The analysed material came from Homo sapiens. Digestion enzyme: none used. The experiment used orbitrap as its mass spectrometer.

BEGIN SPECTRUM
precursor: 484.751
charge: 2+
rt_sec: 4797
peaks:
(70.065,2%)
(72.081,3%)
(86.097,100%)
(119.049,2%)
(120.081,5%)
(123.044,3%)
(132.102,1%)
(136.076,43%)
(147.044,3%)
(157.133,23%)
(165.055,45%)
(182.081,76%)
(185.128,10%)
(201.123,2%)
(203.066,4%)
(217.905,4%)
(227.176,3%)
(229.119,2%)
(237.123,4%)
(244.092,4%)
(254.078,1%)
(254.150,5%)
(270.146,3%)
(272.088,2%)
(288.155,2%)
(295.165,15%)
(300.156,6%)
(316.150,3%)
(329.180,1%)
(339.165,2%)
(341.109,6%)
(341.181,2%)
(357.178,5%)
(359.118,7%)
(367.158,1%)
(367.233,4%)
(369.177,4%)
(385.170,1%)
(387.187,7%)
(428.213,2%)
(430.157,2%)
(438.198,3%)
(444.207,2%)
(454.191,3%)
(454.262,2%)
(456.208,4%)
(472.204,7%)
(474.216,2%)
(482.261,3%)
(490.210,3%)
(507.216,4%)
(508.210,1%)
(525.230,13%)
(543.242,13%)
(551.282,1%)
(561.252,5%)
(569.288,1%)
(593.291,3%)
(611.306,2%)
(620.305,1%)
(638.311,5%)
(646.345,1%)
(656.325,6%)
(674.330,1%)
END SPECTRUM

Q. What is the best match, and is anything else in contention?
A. ALDSSSILY
Probability correct: 99%
Could also be: -

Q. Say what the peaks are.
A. 86.097 is imm. L/I | 182.081 is y(1) | 136.076 is imm. Y | 157.133 is a(2) | 295.165 is y(2) | 543.242 is b(6)-H2O | 185.128 is b(2) | 387.187 is b(4) | 656.325 is b(7)-H2O | 300.156 is b(3) | 561.252 is b(6) | 456.208 is b(5)-H2O | 369.177 is b(4)-H2O | 203.066 is internal DS | 270.146 is internal SSI-H2O | 316.150 is internal LDS | 227.176 is internal IL | 201.123 is internal SI | 474.216 is b(5) | 229.119 is internal LD | 288.155 is internal SSI | 674.330 is b(7)

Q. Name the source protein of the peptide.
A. TBC1 domain family member 15 (TBC1D15, Q8TC07), residues 57 to 65.

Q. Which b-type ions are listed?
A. b2, b3, b4, b5, b6 and b7.

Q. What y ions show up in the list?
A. y1 and y2.

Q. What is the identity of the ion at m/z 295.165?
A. m/z 295.165 represents y(2), namely the last 2 residues (LY), charge 1+.